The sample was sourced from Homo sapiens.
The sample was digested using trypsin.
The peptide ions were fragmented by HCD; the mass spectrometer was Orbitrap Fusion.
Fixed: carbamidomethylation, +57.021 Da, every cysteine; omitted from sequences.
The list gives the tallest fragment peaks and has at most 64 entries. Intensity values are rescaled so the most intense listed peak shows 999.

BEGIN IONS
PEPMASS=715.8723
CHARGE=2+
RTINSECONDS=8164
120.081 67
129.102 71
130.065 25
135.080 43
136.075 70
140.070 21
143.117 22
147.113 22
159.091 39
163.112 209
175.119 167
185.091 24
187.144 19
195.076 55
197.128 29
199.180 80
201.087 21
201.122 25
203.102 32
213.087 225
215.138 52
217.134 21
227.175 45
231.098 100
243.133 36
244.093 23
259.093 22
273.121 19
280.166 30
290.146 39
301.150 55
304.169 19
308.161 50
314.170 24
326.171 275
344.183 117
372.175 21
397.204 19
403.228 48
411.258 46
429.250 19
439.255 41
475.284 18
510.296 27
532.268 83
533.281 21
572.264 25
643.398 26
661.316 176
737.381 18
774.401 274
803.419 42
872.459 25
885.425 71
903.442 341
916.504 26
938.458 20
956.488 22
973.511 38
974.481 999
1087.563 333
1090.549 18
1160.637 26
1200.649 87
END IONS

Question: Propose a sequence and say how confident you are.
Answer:
1. ETLIAEIEELDR (confidence 99%)

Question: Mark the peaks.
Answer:
* 175.119 = y1
* 290.146 = y2
* 403.228 = y3
* 532.268 = y4
* 661.316 = y5
* 774.401 = y6
* 903.442 = y7
* 974.481 = y8
* 1087.563 = y9
* 1200.649 = y10
* 231.098 = b2
* 344.183 = b3
* 273.121 = y2-17
* 885.425 = y7-18
* 213.087 = b2-18
* 326.171 = b3-18
* 439.255 = b4-18
* 510.296 = b5-18
* 203.102 = a2
* 187.144 = int. TL-28
* 197.128 = int. TL-18
* 199.180 = int. LI-28
* 201.087 = int. AE
* 215.138 = int. TL
* 227.175 = int. LI
* 243.133 = int. EI
* 259.093 = int. EE
* 314.170 = int. IAE
* 372.175 = int. EIE

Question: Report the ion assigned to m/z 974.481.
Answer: At m/z 974.481: y8, corresponding to the last 8 residues (AEIEELDR), charge 1+.

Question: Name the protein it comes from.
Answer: Thyroid receptor-interacting protein 11 (TRIP11, Q15643), residues 491 to 502.

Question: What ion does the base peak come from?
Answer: Peak at m/z 974.481, assigned y8: the last 8 residues (AEIEELDR), charge 1+.

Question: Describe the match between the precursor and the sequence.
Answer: The calculated m/z is 715.8723, so the error is 0.0 ppm.